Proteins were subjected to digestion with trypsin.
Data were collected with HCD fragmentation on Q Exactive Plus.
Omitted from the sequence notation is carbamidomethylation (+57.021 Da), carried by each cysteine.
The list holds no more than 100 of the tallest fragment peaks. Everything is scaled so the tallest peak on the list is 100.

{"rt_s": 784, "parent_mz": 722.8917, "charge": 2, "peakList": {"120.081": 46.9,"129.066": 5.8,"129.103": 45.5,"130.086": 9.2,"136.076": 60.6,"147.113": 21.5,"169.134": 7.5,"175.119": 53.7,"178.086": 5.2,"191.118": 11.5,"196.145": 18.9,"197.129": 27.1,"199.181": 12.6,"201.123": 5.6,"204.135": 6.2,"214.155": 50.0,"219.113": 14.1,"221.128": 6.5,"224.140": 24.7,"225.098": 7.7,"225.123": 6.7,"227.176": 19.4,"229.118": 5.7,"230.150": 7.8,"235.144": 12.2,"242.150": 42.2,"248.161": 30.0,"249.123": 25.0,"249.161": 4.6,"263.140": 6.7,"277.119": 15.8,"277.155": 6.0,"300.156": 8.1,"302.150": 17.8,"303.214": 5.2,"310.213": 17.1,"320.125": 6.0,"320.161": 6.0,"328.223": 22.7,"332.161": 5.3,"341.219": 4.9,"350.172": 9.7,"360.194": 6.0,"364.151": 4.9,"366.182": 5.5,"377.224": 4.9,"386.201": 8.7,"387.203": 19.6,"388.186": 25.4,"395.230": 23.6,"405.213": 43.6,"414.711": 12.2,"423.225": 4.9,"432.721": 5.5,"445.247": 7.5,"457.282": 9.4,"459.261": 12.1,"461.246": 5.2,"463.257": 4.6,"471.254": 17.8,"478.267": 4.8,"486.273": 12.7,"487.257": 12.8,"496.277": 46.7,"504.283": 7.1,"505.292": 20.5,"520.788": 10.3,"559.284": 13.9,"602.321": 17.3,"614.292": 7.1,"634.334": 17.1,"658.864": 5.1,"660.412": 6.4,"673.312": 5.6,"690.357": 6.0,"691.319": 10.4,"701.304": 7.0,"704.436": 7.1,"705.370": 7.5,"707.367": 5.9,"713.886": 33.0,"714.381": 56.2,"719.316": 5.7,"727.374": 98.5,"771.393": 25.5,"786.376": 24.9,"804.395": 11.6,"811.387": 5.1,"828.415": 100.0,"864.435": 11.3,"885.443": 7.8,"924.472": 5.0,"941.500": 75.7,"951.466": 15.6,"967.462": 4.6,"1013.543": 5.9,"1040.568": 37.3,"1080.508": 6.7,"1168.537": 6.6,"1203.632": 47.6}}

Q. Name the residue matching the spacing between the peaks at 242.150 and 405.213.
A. Peak-to-peak difference 163.063; matches tyrosine (Y), residue mass 163.063.

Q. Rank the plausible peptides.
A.
  QLYVLGHEAMKR	0.99

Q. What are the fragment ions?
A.
m/z 828.42: y7
m/z 941.50: y8
m/z 136.08: immonium Y
m/z 714.38: precursor-NH3^2+
m/z 175.12: y1
m/z 214.16: a2
m/z 1203.63: y10
m/z 405.21: b3
m/z 242.15: b2
m/z 1040.57: y9
m/z 713.89: precursor-H2O^2+
m/z 771.39: y6
m/z 388.19: b3-NH3
m/z 224.14: b2-H2O
m/z 505.29: y4
m/z 387.20: b3-H2O
m/z 471.25: y8^2+
m/z 602.32: y10^2+
m/z 634.33: y5
m/z 487.26: b4-NH3
m/z 486.27: b4-H2O
m/z 235.14: internal-YV-CO
m/z 414.71: y7^2+
m/z 520.79: y9^2+
m/z 386.20: y6^2+
m/z 504.28: b4
m/z 225.12: b2-NH3
m/z 263.14: internal-YV
m/z 277.16: internal-LY
m/z 303.21: y2
m/z 811.39: y7-NH3
m/z 658.86: y11^2+
m/z 924.47: y8-NH3
m/z 249.16: internal-LY-CO